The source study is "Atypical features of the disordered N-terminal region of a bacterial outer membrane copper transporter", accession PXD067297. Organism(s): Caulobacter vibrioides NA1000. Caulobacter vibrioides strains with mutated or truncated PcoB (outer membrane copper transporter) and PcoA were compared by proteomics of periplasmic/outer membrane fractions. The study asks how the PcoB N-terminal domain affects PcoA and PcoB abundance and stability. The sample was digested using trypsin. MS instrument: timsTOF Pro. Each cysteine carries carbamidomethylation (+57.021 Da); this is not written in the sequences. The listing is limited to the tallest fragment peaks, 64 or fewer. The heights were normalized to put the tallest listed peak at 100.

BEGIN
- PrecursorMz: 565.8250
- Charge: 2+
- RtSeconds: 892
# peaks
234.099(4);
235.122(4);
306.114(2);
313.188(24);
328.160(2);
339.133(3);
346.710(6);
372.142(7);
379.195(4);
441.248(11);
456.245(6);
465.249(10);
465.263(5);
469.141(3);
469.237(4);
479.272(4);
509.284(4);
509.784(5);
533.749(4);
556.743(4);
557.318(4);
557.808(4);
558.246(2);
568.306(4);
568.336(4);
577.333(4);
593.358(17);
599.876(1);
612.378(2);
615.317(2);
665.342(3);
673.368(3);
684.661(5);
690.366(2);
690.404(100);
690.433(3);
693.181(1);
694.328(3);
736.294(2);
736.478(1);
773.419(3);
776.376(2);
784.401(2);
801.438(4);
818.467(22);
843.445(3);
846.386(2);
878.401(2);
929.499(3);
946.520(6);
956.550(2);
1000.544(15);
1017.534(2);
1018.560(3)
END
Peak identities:
593.358: y5
690.404: y6 +P
818.467: y7 +Q
946.520: y8 +Q
509.284: y9^2 +A
313.188: b3 +IAQ
441.248: b4 +Q
843.445: b8
956.550: b9 +L
479.272: y4-NH3
673.368: y6-NH3
801.438: y7-NH3
929.499: y8-NH3
465.249: y8-NH3^2
1000.544: y9-NH3
557.318: parent-NH3^2
328.160: internal AQQ
Best match: IAQQPPHALR (prob. 0.99)
Modifications: none
Chemical formula: C50H83N17O13
Monoisotopic mass: 1129.6356 Da
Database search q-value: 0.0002
From protein: 3-hydroxybutyryl-CoA dehydratase (CCNA_02658, A0A0H3CCN9)
Residues: 204-213
Stretches of unproven order: P6-A8